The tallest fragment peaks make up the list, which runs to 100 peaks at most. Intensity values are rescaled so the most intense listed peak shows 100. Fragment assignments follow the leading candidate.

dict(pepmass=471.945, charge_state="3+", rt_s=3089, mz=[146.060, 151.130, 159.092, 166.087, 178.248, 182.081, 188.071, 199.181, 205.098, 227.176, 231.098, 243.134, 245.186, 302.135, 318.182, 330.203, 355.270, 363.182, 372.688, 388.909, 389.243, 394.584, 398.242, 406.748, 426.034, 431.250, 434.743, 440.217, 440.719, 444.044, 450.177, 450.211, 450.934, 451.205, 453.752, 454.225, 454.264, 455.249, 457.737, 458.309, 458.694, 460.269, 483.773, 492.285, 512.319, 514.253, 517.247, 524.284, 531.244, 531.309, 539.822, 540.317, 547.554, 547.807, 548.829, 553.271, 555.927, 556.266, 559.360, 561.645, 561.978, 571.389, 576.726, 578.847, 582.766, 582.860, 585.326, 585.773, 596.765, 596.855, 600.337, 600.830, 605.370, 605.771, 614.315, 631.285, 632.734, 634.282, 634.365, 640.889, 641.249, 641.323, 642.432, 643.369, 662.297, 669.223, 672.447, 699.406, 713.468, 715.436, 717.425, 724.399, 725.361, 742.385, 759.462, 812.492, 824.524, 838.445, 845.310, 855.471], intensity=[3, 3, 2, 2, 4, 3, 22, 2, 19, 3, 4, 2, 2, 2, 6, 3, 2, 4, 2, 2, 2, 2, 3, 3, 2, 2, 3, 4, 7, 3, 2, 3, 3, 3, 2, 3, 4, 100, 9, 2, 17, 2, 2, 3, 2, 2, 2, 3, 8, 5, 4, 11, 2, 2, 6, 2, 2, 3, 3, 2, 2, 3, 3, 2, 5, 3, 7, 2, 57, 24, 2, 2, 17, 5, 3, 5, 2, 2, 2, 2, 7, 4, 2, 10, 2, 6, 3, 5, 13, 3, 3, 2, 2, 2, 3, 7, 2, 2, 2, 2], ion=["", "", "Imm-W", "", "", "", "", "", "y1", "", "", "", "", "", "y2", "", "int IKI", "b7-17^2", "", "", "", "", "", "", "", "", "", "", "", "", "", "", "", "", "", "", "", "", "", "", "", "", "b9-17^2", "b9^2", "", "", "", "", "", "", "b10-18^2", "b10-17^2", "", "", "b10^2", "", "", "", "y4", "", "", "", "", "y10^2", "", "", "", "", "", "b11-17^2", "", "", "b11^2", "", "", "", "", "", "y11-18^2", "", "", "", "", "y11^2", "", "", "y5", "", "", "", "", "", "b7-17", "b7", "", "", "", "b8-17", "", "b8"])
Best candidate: KERGVGDIKILW, confident
Modified residues: none
Elemental formula: C65H108N18O17
Theoretical neutral mass: 1412.8140 Da
Matched intensity: 22%
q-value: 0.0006
Neutral mass: 1412.813 Da

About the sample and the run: The sample was prepared from Homo sapiens. Experimental condition: material: CD34-enriched hematopoietic progenitor cells from mobilized blood; clinical group: benign (no hematological malignancy); extract: HLA class I peptides (W6/32 immunoaffinity); method: nano-LC-MS/MS, Orbitrap Fusion Lumos, CID, positive. The peptides went into the measurement without being digested by a protease. The fragmentation method was CID.